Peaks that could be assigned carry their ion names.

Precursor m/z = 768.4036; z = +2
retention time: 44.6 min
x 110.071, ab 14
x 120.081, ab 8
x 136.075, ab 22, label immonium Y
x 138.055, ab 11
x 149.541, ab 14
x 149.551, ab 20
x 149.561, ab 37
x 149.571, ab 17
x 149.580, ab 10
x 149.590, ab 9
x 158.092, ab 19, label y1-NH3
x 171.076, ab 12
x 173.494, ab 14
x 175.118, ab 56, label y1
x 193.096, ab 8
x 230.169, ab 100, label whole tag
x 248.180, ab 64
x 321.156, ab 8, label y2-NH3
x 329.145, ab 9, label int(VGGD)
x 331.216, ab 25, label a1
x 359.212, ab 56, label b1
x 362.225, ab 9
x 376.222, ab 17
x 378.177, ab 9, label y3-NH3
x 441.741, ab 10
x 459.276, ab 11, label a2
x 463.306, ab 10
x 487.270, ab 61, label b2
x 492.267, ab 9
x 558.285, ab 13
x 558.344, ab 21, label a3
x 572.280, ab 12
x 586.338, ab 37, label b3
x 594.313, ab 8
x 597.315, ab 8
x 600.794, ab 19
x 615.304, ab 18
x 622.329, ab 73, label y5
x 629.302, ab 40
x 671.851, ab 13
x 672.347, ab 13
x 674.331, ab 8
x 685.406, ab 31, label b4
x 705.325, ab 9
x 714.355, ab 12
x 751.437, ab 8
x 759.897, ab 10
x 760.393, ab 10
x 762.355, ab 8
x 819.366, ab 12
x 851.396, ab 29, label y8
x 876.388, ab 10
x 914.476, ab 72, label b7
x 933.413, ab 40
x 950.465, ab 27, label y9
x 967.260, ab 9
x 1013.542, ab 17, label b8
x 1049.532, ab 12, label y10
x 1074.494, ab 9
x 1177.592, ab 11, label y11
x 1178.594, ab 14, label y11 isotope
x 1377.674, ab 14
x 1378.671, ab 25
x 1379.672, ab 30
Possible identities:
1. (tmt)-EQVVGGDVQGYR (prob. 0.99)
Modified residues: a TMT 6/10/11-plex tag on the N-terminus; Molecular formula: C63[13C]4H107N18[15N]O22; Calculated monoisotopic mass: 1534.7943 Da; Observed mass: 1534.793 Da; Order not fixed by the main ion series: G5-D7, Q9-Y11

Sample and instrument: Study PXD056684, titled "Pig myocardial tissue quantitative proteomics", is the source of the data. Sample source (organism): Sus scrofa domesticus. The digestion used trypsin. Fragmentation was carried out by HCD, with Orbitrap Fusion as the instrument.